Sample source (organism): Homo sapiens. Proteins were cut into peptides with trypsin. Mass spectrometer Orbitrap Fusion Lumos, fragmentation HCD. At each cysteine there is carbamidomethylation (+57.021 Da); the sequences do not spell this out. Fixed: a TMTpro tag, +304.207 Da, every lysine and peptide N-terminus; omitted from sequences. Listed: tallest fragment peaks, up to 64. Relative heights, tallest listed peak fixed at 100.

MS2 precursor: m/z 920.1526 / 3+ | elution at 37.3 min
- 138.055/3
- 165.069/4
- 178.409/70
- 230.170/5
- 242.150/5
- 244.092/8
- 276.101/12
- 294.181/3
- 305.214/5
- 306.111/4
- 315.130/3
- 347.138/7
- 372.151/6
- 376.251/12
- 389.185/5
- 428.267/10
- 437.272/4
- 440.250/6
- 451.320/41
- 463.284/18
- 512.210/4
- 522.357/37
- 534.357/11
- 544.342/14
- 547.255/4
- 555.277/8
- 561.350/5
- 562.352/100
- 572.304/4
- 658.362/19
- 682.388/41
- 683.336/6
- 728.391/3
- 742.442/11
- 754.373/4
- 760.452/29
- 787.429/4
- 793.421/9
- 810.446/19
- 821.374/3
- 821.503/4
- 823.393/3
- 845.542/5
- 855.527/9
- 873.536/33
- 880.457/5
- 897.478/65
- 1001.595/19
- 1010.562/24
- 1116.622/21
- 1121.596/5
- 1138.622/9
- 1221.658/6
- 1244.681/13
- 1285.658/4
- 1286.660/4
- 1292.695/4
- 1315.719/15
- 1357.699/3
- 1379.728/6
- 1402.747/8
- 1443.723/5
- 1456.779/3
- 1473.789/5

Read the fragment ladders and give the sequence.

The precursor is at m/z 920.1526, its charge is 3+, and its neutral mass is 2757.436 Da.

y series | from C-terminus | start H2O + H+ (19.018):
y1 451.320: +432.302 = K(+304.21)
y2 522.357: +71.037 = A
y3 682.388: +160.031 = C(+57.02)
y4 810.446: +128.058 = Q
y5 897.478: +87.032 = S
y6 1010.562: +113.084 = L/I
y7 1138.622: +128.060 = Q
y8 1285.658: +147.036 = M(+15.99)
y10 1443.723: +158.065 = perhaps A + S, or G + T (order unknown)
Remainder from the last y ion to MH+: 1314.72 = an unassigned stretch

b ladder as read from the N-terminus, with a proton (1.007) as the base:
b1 376.251: +375.244 = A with the terminal +304.21
b2 463.284: +87.033 = S
b3 562.352: +99.068 = V
b5 760.452: +198.100 = perhaps P + T (order unknown)
b6 873.536: +113.084 = L/I
b7 1001.595: +128.059 = Q
b8 1116.622: +115.027 = D
b9 1244.681: +128.059 = Q
b10 1315.719: +71.038 = A
b11 1402.747: +87.028 = S
b12 1473.789: +71.042 = A

These steps get as far as ASV[198.100 Da]LQDQASAM[Oxidation]QLSQCAK, leaving the gaps open. Mass does not tell L from I, so L stands for either.

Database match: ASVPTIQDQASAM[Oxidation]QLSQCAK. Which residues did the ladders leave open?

PT weighs 198.100, for the gap of 198.100.
Its calculated mass is 2757.429 Da, and the precursor gives 2757.436.

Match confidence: very strong, 99%
What each peak is: 451.320 y1, 522.357 y2, 682.388 y3, 810.446 y4, 897.478 y5, 1010.562 y6, 1138.622 y7, 1285.658 y8, 1443.723 y10, 376.251 b1, 463.284 b2, 562.352 b3, 760.452 b5, 873.536 b6, 1001.595 b7, 1116.622 b8, 1244.681 b9, 1315.719 b10, 1402.747 b11, 1473.789 b12, 793.421 y4-NH3, 880.457 y5-NH3, 1121.596 y7-NH3, 1221.658 y8-CH4SO, 1292.695 y9-CH4SO, 544.342 b3-H2O, 742.442 b5-H2O, 855.527 b6-H2O, 534.357 a3, 845.542 a6, 1379.728 prec^2, 242.150 IQ internal, 244.092 QD internal, 276.101 M[Oxidation]Q internal, 306.111 SAM[Oxidation] internal, 315.130 DQA internal, 347.138 AM[Oxidation]Q internal, 372.151 QDQ internal, 389.185 M[Oxidation]QL internal, 440.250 PTIQ internal, 555.277 PTIQD internal, 683.336 PTIQDQ internal, 305.214 tag ion, 1286.660 y8 M+1